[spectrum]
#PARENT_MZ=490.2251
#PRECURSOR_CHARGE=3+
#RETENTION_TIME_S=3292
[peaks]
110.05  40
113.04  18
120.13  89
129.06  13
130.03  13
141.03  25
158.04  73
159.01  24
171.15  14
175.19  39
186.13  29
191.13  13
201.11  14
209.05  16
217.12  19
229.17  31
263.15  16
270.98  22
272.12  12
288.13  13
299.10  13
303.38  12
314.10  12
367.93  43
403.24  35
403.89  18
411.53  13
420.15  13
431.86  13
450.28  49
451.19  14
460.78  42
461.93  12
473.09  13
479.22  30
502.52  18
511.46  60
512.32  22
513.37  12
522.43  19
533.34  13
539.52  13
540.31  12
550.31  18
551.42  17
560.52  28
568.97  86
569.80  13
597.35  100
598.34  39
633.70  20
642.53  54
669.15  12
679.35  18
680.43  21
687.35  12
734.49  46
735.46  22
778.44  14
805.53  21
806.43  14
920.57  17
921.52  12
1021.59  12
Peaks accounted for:
mz,ion
597.35,y4
120.13,imm(F)
568.97,y9++
511.46,y8++
642.53,y10++
450.28,y3
734.49,y5
367.93,y5++ or b7++
460.78,y7++
110.05,imm(H)
598.34,y4 isotope
175.19,y1
403.24,y6++
186.13,b2
735.46,y5 isotope
805.53,y6
920.57,y7
451.19,y3 isotope
1021.59,y8
303.38,y2
921.52,y7 isotope
Putative peptide: NAFDTDAHFFQR
Match probability: 0.99
Theoretical neutral mass: 1467.6531 Da; Precursor mass error: +0.2 ppm; Explained intensity: 53%; Cleavages seen: 10 of 11; From protein: Uncharacterized protein (TGME49_313480, S8ERD7); Position in protein: 735-746; Protein's organism: Toxoplasma gondii; Residues the ladder does not order: N1-A2

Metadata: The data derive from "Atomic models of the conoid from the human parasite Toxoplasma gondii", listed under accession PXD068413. Source organism: Toxoplasma gondii. Cryo-EM structures of the Toxoplasma gondii conoid complexes were determined and conoid proteins identified. Proteomics of isolated conoid preparations (gel-separated, pooled sections) supported protein identification; a single run is deposited. The digesting enzyme was trypsin. Spectra were acquired on Orbitrap Eclipse. Fragment masses are of low resolution, good to about 0.5 m/z.